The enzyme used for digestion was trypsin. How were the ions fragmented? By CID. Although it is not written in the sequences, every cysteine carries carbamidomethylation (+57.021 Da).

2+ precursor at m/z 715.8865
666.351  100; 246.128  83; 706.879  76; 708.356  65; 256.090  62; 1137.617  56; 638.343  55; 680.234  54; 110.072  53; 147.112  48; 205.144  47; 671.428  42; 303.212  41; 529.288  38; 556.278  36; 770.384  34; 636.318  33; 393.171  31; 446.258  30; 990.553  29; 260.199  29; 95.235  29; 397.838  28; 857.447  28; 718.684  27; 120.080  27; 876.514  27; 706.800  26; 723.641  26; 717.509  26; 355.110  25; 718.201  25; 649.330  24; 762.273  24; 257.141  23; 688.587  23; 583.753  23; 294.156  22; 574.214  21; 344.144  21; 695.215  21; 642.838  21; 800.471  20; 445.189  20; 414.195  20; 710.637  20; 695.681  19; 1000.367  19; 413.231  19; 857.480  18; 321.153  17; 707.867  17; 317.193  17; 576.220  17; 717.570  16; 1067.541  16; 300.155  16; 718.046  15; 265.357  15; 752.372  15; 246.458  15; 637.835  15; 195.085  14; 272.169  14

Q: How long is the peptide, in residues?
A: Its length is 13 residues.

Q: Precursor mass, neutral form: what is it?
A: Mass (neutral) 1429.758 Da, computed as (m/z − 1.00728) × 2.

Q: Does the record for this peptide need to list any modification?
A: Negative.

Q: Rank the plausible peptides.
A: VGHFDTLSKGELK
Confidence: very strong

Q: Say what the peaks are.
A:
- Imm-H, 110.072
- Imm-F, 120.080
- y1, 147.112
- y2, 260.199
- b3, 294.156
- internal GEL, 300.155
- y4, 446.258
- y11++, 637.835
- b12++, 642.838
- y12++, 666.351
- p-H2O++, 706.879
- b7-H2O, 752.372
- b7, 770.384
- y9, 990.553
- y10, 1137.617

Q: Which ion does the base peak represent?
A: m/z 666.351 represents y12++, namely the last 12 residues (GHFDTLSKGELK), charge 2+.

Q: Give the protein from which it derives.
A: Protein S100 (S100A12, F6Z230), residues 22 to 34.